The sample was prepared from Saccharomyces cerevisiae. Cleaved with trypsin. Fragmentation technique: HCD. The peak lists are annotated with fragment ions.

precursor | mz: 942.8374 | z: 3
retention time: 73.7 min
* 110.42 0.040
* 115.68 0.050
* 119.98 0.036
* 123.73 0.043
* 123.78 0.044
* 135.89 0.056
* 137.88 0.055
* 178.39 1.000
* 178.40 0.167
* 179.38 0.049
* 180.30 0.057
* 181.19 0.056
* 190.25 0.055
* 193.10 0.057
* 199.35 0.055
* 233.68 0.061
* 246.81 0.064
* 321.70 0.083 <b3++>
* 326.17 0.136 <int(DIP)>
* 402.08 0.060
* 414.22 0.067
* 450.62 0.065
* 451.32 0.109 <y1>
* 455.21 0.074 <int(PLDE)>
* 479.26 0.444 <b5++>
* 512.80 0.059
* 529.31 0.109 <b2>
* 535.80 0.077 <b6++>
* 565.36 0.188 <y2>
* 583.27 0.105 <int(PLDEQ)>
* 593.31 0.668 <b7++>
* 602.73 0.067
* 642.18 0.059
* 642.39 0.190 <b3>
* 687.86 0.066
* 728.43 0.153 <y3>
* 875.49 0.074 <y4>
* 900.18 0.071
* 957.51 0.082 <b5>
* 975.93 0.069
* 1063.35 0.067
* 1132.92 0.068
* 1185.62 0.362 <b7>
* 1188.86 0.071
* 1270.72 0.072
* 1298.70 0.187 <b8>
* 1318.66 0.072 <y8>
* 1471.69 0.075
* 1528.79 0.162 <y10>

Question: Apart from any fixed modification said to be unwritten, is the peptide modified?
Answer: Yes; a TMTpro tag on the N-terminus and a TMTpro tag on K18.

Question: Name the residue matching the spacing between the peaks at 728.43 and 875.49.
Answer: The step is 147.06; phenylalanine (F) has residue mass 147.07 and matches it.

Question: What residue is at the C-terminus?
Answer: K, lysine.

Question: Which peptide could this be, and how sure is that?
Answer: (+304.21)-SHLWEIDIPLDEQAFYNK(+304.21)
Confidence: 0.99
Lower-ranked matches: n/a

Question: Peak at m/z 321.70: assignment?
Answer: Identity of m/z 321.70: b3++ - the first 3 residues (SHL), charge 2+.